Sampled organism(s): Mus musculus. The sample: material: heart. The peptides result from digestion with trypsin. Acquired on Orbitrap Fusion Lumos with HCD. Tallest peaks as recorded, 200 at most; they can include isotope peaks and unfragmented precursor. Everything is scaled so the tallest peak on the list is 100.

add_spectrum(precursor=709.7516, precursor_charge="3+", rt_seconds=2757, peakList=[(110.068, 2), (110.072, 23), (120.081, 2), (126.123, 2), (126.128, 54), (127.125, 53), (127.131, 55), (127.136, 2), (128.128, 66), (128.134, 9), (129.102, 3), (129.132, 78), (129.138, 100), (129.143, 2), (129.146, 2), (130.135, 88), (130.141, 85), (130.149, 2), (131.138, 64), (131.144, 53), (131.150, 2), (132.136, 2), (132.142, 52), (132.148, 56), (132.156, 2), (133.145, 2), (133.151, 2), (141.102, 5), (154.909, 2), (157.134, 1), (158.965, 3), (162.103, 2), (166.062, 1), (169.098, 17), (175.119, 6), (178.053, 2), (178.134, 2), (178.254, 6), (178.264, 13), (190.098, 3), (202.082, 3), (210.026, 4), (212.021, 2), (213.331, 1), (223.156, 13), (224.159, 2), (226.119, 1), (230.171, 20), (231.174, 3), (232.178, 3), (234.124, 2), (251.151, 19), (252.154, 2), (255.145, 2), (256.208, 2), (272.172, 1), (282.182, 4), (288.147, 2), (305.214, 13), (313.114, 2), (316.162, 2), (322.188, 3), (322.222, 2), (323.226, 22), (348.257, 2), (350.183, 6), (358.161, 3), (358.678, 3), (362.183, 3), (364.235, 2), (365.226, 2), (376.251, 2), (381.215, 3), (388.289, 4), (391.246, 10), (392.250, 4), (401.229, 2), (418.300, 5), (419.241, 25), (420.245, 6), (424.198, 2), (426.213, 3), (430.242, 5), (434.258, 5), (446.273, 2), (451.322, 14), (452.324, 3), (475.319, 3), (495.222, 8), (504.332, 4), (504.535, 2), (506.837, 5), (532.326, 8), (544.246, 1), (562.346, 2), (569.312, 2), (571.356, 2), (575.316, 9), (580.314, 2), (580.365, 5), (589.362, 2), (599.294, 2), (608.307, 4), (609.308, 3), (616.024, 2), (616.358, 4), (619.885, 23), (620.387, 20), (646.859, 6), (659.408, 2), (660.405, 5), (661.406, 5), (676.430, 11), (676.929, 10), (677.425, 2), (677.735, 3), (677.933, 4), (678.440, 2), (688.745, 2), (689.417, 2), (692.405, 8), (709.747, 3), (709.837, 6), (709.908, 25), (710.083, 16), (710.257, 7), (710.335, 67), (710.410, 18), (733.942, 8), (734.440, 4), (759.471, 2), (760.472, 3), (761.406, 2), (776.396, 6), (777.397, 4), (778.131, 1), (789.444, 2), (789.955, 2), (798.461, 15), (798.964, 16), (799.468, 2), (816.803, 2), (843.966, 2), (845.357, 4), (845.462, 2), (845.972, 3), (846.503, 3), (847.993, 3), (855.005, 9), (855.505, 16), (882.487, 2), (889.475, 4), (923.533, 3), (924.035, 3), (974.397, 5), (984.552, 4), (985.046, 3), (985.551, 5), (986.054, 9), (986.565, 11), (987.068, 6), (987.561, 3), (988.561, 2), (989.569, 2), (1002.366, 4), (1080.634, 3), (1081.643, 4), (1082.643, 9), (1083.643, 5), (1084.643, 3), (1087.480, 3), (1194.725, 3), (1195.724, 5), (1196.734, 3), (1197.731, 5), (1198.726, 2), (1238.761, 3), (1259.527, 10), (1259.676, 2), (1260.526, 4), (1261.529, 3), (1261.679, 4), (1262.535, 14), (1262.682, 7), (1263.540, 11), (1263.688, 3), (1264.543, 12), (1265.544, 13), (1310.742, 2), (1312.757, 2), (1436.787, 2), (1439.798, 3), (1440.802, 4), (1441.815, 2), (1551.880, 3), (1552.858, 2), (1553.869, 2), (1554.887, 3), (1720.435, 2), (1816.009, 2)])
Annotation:
imm(H): 110.07
tag reporter: 126.12
tag reporter: 126.13
tag reporter: 127.13
tag reporter: 127.13
tag reporter: 127.14
tag reporter: 128.13
tag reporter: 128.13
tag reporter: 129.13
tag reporter: 129.14
tag reporter: 129.14
tag reporter: 130.14
tag reporter: 130.14
tag reporter: 131.14
tag reporter: 131.14
tag reporter: 131.15
tag reporter: 132.14
tag reporter: 132.14
tag reporter: 132.15
tag reporter: 133.15
tag reporter: 133.15
a2: 141.10
b2: 169.10
b3: 282.18
intact tag: 305.21
internal ALH: 322.19
internal IED: 358.16
internal LHI: 364.24
a4: 391.25
a4 isotope: 392.25
b4-H2O: 401.23
b4: 419.24
b4 isotope: 420.25
y1: 451.32
y1 isotope: 452.32
internal HIED: 495.22
a5: 504.33
y3++: 506.84
b5: 532.33
y4++: 571.36
y2: 580.37
y10+++: 616.02
y10+++ isotope: 616.36
y5++: 619.89
y5++ isotope: 620.39
internal PEK(+304.21): 659.41
y6++: 676.43
y6++ isotope: 676.93
y6++ 2nd isotope: 677.43
parent+++: 709.75
y7++: 733.94
y7++ isotope: 734.44
b7: 776.40
b7 isotope: 777.40
y8++: 798.46
y8++ isotope: 798.96
y8++ 2nd isotope: 799.47
y9++: 855.01
y9++ isotope: 855.51
b8: 889.48
y10++: 923.53
y10++ isotope: 924.04
y5: 1238.76
Candidate peptides:
1. PALHIEDLPEK(+304.21)EK(+304.21), almost certain, 99%
Chemical formula: C84[13C]14H161N19[15N]4O28
Calculated monoisotopic mass: 2126.2233 Da
Backbone bonds with an ion: 11 of 12
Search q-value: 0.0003
Measured neutral mass: 2126.233 Da
Residues the ladder does not order: P1-A2